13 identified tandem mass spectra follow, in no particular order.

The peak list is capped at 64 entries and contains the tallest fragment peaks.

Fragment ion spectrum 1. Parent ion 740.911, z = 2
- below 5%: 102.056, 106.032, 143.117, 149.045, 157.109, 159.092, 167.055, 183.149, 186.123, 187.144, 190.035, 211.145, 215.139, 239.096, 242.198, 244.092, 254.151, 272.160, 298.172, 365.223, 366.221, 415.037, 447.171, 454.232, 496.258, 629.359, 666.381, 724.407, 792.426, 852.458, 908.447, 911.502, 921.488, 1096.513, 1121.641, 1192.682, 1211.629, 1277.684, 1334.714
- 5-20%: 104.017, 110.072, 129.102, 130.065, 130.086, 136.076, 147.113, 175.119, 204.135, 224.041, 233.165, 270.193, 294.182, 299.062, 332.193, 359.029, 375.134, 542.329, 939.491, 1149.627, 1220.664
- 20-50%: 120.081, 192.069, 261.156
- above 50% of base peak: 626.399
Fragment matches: 129.10 = y1-H2O | 130.09 = y1-NH3 | 147.11 = y1 | 159.09 = immonium W | 186.12 = y2-H2O | 204.14 = y2 | 242.20 = a2 | 261.16 = y3 | 270.19 = b2 | 332.19 = y4 | 542.33 = y6 | 629.36 = y7 | 666.38 = b6 | 852.46 = b7 | 939.49 = b8 | 1149.63 = b10 | 1211.63 = y12 | 1220.66 = b11 | 1277.68 = b12 | 1334.71 = b13
Ranked matches: {"RIPPMAWSPLAGGK": 0.99}
Molecular formula: C68H109N19O16S
Bond coverage: 8 of 13
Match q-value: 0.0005
Neutral mass: 1479.807 Da
Stretches of unproven order: R1-I2, P3-A6, P9-L10

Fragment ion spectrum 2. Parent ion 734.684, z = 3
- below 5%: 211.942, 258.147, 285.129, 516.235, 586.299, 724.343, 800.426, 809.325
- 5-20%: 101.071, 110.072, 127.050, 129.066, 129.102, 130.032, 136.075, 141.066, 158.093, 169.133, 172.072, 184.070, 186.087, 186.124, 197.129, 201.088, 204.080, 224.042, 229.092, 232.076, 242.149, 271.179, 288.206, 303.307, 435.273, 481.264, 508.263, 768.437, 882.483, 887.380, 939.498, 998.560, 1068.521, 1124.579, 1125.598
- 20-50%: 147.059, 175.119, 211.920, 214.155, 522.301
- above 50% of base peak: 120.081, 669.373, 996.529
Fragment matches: 101.07 = a1 | 110.07 = immonium H | 120.08 = immonium F | 129.07 = internal-GA | 158.09 = y1-NH3 | 172.07 = internal-GN | 175.12 = y1 | 186.09 = internal-GAG | 204.08 = internal-GC[+71.0371]-CO | 214.16 = a2 | 229.09 = internal-GGN | 232.08 = internal-GC[+71.0371] | 242.15 = b2 | 271.18 = y2-NH3 | 288.21 = y2 | 435.27 = y3 | 508.26 = b4-H2O | 522.30 = y4 | 669.37 = y5 | 768.44 = y6 | 882.48 = y7 | 887.38 = b7-NH3 | 939.50 = y8 | 996.53 = y9 | 1124.58 = y11
Ranked matches: {"QIFHC[+71.0371]FGC[+71.0371]GAGGNVFSFLR": 0.90}
Neutral mass: 2201.030 Da

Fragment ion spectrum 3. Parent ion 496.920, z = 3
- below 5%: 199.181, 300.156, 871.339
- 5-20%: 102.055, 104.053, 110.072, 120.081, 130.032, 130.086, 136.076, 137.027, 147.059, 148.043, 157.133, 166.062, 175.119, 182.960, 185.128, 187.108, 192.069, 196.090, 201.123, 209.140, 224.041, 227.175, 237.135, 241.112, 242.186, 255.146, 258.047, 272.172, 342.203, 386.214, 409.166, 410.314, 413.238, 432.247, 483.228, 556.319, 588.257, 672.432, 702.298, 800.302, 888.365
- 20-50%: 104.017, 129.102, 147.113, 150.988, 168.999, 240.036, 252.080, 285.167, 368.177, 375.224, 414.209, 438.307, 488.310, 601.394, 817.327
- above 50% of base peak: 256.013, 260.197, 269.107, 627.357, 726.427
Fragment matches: 102.06 = immonium E | 129.10 = y1-H2O | 130.09 = y1-NH3 | 147.11 = y1 | 242.19 = y2-H2O | 260.20 = y2 | 285.17 = b2 | 300.16 = internal-DAL | 342.20 = internal-LLD | 375.22 = y3 | 386.21 = a3 | 409.17 = b6(2+) | 413.24 = internal-DALL | 414.21 = b3 | 488.31 = y4 | 588.26 = b4 | 601.39 = y5 | 672.43 = y6 | 702.30 = b5 | 800.30 = b6-NH3 | 817.33 = b6 | 871.34 = b7-NH3 | 888.37 = b7
Ranked matches: {"RQEC[+71.0371]NDALLDLK": 0.90}
Neutral mass: 1487.738 Da

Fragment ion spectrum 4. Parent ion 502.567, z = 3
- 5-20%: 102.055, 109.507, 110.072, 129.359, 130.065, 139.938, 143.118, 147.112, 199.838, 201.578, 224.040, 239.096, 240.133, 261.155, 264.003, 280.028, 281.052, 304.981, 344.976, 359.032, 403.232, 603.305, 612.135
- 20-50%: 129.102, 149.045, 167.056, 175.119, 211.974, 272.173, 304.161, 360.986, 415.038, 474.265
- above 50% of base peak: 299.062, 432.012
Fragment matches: 102.06 = immonium E | 175.12 = y1 | 304.16 = y2 | 403.23 = y3 | 474.27 = y4 | 603.31 = y5
Ranked matches: {"QWSKEDEEAVER": 0.90}
Molecular formula: C63H96N18O25
Bond coverage: 5 of 11
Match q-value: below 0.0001
Neutral mass: 1504.679 Da
Stretches of unproven order: Q1-E7

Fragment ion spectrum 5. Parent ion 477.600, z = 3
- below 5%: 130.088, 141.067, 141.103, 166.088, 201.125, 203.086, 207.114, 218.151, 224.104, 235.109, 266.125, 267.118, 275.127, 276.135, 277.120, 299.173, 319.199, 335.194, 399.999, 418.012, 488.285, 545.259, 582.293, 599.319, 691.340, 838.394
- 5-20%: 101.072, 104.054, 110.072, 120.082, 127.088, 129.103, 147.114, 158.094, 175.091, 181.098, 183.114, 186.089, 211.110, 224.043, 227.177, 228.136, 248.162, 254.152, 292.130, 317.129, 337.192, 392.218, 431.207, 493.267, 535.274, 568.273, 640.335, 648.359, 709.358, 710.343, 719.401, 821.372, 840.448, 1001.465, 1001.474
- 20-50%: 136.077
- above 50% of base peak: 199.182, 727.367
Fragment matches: 101.07 = immonium Q | 129.10 = y1-H2O | 130.09 = y1-NH3 | 147.11 = y1 | 201.13 = y2-NH3 | 218.15 = y2 | 319.20 = y3 | 535.27 = y5 | 582.29 = b5-NH3 | 599.32 = b5 | 648.36 = y6 | 719.40 = y7
Ranked matches: {"DKINQLALSETAK": 0.90}
Molecular formula: C61H107N17O22
Bond coverage: 7 of 12
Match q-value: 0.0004
Neutral mass: 1429.778 Da
Stretches of unproven order: D1-Q5, S9-E10

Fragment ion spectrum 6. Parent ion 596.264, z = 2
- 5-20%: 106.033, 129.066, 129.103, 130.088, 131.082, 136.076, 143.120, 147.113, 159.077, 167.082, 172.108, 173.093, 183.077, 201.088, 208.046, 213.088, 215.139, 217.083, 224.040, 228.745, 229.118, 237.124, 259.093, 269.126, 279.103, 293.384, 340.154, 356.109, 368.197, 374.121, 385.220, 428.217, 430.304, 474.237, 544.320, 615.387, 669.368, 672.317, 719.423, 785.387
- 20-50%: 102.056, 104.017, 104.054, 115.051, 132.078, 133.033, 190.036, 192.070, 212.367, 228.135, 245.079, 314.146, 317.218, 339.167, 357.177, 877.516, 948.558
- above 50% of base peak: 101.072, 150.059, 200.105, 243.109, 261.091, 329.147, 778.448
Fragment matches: 101.07 = immonium Q | 102.06 = immonium E | 104.05 = immonium M | 150.06 = y1 | 172.11 = a2 | 183.08 = b2-NH3 | 200.11 = b2 | 261.09 = y2-H2O | 279.10 = y2 | 329.15 = b3 | 339.17 = internal-QEV-H2O | 356.11 = internal-DEE-H2O | 357.18 = internal-QEV | 374.12 = internal-DEE | 428.22 = b4 | 669.37 = b6
Ranked matches: {"AQEVQIDEEM": 0.99}
Molecular formula: C48H78N12O21S
Bond coverage: 6 of 9
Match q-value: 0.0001
Neutral mass: 1190.513 Da
Stretches of unproven order: A1-Q2, Q5-I6, D7-E8

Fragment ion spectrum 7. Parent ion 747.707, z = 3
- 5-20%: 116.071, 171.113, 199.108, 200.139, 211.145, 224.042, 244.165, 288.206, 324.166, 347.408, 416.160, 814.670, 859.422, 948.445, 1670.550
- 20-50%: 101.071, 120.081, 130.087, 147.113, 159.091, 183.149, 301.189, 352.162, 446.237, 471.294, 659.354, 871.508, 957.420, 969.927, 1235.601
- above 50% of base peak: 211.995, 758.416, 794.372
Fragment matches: 101.07 = immonium Q | 130.09 = y1-NH3 | 147.11 = y1 | 244.17 = y2 | 301.19 = y3 | 352.16 = b5-CH4SO | 416.16 = b5 | 471.29 = y5 | 659.35 = y7 | 758.42 = y8 | 871.51 = y9 | 957.42 = b10
Ranked matches: {"GGPGM(ox)PEMLAPTSQIVGMGLGPK": 0.85}
Molecular formula: C96H161N25O30S3
Bond coverage: 9 of 22
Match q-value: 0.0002
Neutral mass: 2240.099 Da
Stretches of unproven order: G1-M5, P6-A10, P11-Q14, G17-M18, G19-L20

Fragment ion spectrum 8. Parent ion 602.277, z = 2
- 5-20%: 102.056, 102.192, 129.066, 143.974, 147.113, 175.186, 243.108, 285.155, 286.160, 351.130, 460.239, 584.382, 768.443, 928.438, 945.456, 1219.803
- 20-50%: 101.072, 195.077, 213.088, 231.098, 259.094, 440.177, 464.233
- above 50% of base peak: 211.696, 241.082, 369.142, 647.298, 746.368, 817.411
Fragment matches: 101.07 = immonium Q | 102.06 = a1 | 147.11 = y1 | 231.10 = a2 | 241.08 = b2-H2O | 243.11 = internal-NQ | 259.09 = b2 | 285.16 = internal-AVN | 369.14 = b3-H2O | 440.18 = b4-H2O | 464.23 = y8-H2O(2+) | 647.30 = y5 | 746.37 = y6 | 817.41 = y7 | 928.44 = y8-NH3 | 945.46 = y8
Ranked matches: {"EEQAVNQEEK": 0.99}
Molecular formula: C48H78N14O22
Bond coverage: 5 of 9
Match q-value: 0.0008
Neutral mass: 1202.539 Da
Stretches of unproven order: N6-E9

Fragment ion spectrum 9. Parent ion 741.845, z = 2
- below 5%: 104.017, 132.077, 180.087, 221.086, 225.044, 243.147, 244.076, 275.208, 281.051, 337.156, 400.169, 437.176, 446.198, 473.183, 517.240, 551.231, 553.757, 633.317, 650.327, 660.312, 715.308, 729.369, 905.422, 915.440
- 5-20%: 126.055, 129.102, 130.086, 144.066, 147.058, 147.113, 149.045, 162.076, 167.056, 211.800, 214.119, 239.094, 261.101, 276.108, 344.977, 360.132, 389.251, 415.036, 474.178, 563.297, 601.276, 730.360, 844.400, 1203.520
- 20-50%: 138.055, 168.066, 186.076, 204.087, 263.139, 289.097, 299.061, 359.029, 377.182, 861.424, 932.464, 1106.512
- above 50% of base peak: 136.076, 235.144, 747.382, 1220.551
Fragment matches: 129.10 = y1-H2O | 130.09 = y1-NH3 | 136.08 = immonium Y | 147.11 = y1 | 214.12 = internal-VN | 235.14 = a2 | 243.15 = internal-NK | 261.10 = internal-NC[+71.0371]-CO | 263.14 = b2 | 275.21 = y2 | 289.10 = internal-NC[+71.0371] | 360.13 = internal-NC[+71.0371]A | 377.18 = b3 | 389.25 = y3 | 473.18 = internal-NPSC[+71.0371] | 474.18 = internal-NC[+71.0371]AN | 551.23 = b4 | 553.76 = y9(2+) | 563.30 = y4 | 601.28 = internal-PSC[+71.0371]NK | 650.33 = y5 | 660.31 = y11(2+) | 729.37 = y6-H2O | 730.36 = y6-NH3 | 747.38 = y6 | 844.40 = y7-NH3 | 861.42 = y7 | 915.44 = y8-NH3 | 932.46 = y8 | 1106.51 = y9 | 1203.52 = y10-NH3 | 1220.55 = y10
Ranked matches: {"YVNC[+71.0371]ANPSC[+71.0371]NKK": 0.90}
Neutral mass: 1481.675 Da

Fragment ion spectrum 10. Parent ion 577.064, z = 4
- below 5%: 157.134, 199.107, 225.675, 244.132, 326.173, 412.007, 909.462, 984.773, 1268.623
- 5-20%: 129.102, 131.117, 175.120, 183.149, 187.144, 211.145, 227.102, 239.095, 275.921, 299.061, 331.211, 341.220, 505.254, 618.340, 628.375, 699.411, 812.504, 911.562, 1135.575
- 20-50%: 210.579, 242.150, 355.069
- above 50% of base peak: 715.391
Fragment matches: 175.12 = y1 | 211.15 = b2-NH3 | 244.13 = internal-VSG | 326.17 = internal-LDP | 331.21 = y3 | 505.25 = y4 | 618.34 = y5 | 715.39 = y6 | 1135.58 = b11
Ranked matches: {"KVGHTGTLDPEVSGVLPIC[+71.0371]VGR": 0.90}
Neutral mass: 2304.227 Da

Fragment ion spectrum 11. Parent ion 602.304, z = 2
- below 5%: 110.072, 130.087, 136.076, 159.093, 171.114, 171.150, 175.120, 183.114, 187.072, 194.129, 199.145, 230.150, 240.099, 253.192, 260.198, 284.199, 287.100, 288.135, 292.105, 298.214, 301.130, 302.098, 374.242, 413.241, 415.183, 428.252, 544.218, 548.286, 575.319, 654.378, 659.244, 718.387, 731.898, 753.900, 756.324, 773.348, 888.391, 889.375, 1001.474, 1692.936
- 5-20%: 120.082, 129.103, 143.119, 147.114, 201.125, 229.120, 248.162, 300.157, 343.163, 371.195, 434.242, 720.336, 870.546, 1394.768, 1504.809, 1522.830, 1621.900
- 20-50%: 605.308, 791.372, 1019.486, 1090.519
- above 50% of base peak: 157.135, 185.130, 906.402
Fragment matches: 129.10 = y1-H2O | 130.09 = y1-NH3 | 147.11 = y1 | 157.14 = a2 | 159.09 = immonium W | 185.13 = b2 | 187.07 = internal-DA | 201.13 = internal-LD-CO | 229.12 = internal-LD | 230.15 = y2-H2O | 248.16 = y2 | 287.10 = internal-DGN | 288.14 = internal-WT | 298.21 = b3 | 300.16 = internal-ALD | 301.13 = internal-NW | 302.10 = internal-DAD | 371.20 = internal-ALDA | 413.24 = b4 | 415.18 = internal-LDAD | 434.24 = y3 | 548.29 = y4 | 605.31 = y5 | 720.34 = y6 | 791.37 = y7 | 888.39 = y8-H2O | 889.38 = y8-NH3 | 906.40 = y8 | 1001.47 = y9-H2O | 1019.49 = y9 | 1090.52 = y10
Ranked matches: {"IALDADGNWTK": 0.99}
Molecular formula: C53H82N14O18
Bond coverage: 10 of 10
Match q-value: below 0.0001
Neutral mass: 1202.593 Da
Stretches of unproven order: none

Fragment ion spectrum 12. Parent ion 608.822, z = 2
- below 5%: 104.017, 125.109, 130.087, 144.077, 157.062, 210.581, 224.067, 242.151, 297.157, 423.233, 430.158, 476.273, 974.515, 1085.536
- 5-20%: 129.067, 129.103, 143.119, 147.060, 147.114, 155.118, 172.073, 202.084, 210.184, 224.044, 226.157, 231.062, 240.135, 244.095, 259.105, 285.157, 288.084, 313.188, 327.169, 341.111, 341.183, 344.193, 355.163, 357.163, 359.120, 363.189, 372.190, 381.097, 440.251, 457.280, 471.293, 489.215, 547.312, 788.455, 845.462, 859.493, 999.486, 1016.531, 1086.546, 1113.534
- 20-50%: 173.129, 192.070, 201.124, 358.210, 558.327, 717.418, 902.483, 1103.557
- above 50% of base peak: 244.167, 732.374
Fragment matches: 129.10 = y1-H2O | 130.09 = y1-NH3 | 144.08 = internal-NG-CO | 147.11 = y1 | 172.07 = internal-NG | 173.13 = a2 | 201.12 = b2 | 202.08 = internal-SN | 226.16 = y2-H2O | 244.17 = y2 | 259.11 = internal-SNG | 285.16 = internal-NGI | 297.16 = b3-H2O | 341.18 = y3-NH3 | 344.19 = a4 | 355.16 = b4-NH3 | 358.21 = y3 | 372.19 = b4 | 423.23 = y7(2+) | 471.29 = y4 | 489.22 = internal-C[+71.0371]SLN | 558.33 = y5 | 732.37 = y6 | 845.46 = y7 | 902.48 = y8 | 1016.53 = y9 | 1085.54 = y10-H2O | 1103.56 = y10
Ranked matches: {"LSNGIC[+71.0371]SLNPK": 0.90}
Neutral mass: 1215.629 Da

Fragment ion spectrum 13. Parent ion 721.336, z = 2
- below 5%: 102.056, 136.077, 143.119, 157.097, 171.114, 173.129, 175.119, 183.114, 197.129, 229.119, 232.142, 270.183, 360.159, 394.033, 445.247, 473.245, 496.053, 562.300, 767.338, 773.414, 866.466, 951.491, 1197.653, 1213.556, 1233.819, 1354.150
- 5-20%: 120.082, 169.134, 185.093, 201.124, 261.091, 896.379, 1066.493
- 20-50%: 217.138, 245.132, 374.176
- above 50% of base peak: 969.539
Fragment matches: 102.06 = a1 | 120.08 = immonium F | 175.12 = y1 | 201.12 = a2 | 229.12 = b2 | 767.34 = y5 | 896.38 = y6 | 1066.49 = y8 | 1213.56 = y9
Ranked matches: {"EVFGLEC[+71.0371]C[+71.0371]IMR": 0.90}
Neutral mass: 1440.657 Da

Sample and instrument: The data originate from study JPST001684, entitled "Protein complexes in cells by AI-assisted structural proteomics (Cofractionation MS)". The material is from Bacillus subtilis subsp. subtilis str. 168. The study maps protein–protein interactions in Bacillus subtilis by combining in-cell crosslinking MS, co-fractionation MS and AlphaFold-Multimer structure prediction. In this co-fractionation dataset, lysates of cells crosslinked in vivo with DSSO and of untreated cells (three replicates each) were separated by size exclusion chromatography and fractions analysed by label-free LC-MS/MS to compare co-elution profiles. The digest was prepared with trypsin. Acquired on Q Exactive.